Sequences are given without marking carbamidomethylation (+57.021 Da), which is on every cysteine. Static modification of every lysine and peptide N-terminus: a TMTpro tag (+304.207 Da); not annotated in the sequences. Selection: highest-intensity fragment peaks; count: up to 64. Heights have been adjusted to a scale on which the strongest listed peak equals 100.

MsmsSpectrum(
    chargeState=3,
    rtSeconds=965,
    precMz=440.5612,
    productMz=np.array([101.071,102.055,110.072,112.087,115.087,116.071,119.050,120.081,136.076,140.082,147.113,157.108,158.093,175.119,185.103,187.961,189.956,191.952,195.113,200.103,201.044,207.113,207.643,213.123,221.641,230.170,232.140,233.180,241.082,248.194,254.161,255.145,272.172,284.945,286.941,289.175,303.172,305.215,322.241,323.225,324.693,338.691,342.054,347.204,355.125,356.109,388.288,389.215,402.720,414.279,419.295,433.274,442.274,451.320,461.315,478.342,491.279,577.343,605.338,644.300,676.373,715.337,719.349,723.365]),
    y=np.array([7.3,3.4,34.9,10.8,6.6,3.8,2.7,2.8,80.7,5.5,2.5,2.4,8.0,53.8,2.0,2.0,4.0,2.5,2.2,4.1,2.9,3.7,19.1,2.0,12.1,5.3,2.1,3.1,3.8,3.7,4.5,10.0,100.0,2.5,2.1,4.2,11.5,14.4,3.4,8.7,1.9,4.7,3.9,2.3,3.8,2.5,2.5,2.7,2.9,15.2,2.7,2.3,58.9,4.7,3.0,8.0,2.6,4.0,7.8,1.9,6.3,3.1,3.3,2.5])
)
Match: HYAQEDPR (probable)
Share of listed intensity explained: 75%
Protein match: Ribosomal protein S6 kinase delta-1 (RPS6KC1, Q96S38)
Position in protein: 767-774
Protein's organism: Homo sapiens
Precursor neutral mass: 1318.662 Da
Ion assignments: Q immonium at 101.071 | E immonium at 102.055 | H immonium at 110.072 | R-NH3 immonium at 112.087 | Y immonium at 136.076 | y1-H2O at 157.108 | y1-NH3 at 158.093 | y1 at 175.119 | int AQ at 200.103 | b1^2 at 221.641 | y2-H2O at 254.161 | y2-NH3 at 255.145 | y2 at 272.172 | b2^2 at 303.172 | cleaved tag at 305.215 | b3^2 at 338.691 | b4^2 at 402.720 | a1 at 414.279 | b1 at 442.274 | a2 at 577.343 | b2 at 605.338 | y5 at 644.300 | b3 at 676.373 | y6 at 715.337

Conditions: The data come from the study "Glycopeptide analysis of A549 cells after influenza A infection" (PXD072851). The proteins were cleaved with trypsin. Fragmentation was carried out by HCD.